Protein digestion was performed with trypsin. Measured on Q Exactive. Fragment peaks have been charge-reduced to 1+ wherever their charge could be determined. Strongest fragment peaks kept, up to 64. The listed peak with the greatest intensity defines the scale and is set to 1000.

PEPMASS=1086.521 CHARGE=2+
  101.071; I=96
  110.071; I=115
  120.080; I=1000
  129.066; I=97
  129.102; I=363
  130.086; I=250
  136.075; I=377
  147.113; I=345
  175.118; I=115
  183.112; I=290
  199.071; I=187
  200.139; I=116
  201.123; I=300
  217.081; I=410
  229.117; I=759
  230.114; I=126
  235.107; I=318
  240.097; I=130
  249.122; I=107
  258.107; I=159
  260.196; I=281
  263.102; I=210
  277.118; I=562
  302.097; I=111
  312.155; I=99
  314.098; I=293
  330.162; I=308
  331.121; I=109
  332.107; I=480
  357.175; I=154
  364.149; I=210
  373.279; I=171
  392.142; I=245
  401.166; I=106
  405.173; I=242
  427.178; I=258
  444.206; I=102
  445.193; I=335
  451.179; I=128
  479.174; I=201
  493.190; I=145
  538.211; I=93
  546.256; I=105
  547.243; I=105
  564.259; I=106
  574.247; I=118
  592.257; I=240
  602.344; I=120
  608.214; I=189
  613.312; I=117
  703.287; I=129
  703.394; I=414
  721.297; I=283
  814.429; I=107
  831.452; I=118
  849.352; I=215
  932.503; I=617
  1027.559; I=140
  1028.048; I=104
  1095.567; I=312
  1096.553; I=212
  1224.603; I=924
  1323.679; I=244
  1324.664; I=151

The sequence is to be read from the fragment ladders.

Taking the precursor at m/z 1086.521 with its charge of 2+, we get a neutral mass of 2171.027 Da.

y ladder (C-terminus first), start = water + proton (19.018):
y1 147.113: +128.095 = K
y2 260.196: +113.083 = L/I
y3 373.279: +113.083 = L/I
y5 602.344: +229.065 = a gap, perhaps D + N
y6 703.394: +101.050 = T
y7 831.452: +128.058 = Q
y8 932.503: +101.051 = T
y9 1095.567: +163.064 = Y
y10 1224.603: +129.036 = E
y11 1323.679: +99.076 = V
Last y ion to whole peptide (MH+): 848.36 = a gap (residues unknown)

b fragments, read from the N-terminus, starting with one proton (1.007):
b2 229.117: +228.110 = a gap, perhaps D + L/I, or E + V, or M + P
b3 330.162: +101.045 = T
b4 445.193: +115.031 = D
b5 592.257: +147.064 = F
b6 721.297: +129.040 = E
b7 849.352: +128.055 = Q

Result: <gap 228.110>TDFEQVEYTQT<gap 229.065>LLK, incomplete where a mass is shown. Any L could be I.

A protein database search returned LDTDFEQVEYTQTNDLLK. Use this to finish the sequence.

228.110: LD, 228.111 by calculation
229.065: ND, 229.070 by calculation
The peptide's calculated mass is 2171.027 Da.

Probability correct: 99%
Fragment annotation: 101.07 -> imm Q, 120.08 -> imm F, 129.10 -> y1-H2O, 130.09 -> y1-NH3, 136.08 -> imm Y, 147.11 -> y1, 199.07 -> int. DT-H2O, 201.12 -> a2, 217.08 -> int. DT, 229.12 -> b2, 230.11 -> int. TQ, 235.11 -> int. DF-CO, 240.10 -> int. EQ-H2O, 249.12 -> int. FE-CO, 258.11 -> int. EQ, 260.20 -> y2, 263.10 -> int. DF, 277.12 -> int. FE, 312.16 -> b3-H2O, 314.10 -> int. DTD-H2O, 330.16 -> b3, 331.12 -> int. TND, 332.11 -> int. DTD, 357.18 -> int. EQV, 364.15 -> int. TDF, 373.28 -> y3, 392.14 -> int. DFE, 405.17 -> int. FEQ, 427.18 -> b4-H2O, 444.21 -> int. TNDL, 445.19 -> b4, 479.17 -> int. DTDF, 493.19 -> int. TDFE, 564.26 -> a5, 574.25 -> b5-H2O, 592.26 -> b5, 602.34 -> y5, 703.29 -> b6-H2O, 703.39 -> y6, 721.30 -> b6, 814.43 -> y7-NH3, 831.45 -> y7, 849.35 -> b7, 932.50 -> y8, 1095.57 -> y9, 1224.60 -> y10, 1323.68 -> y11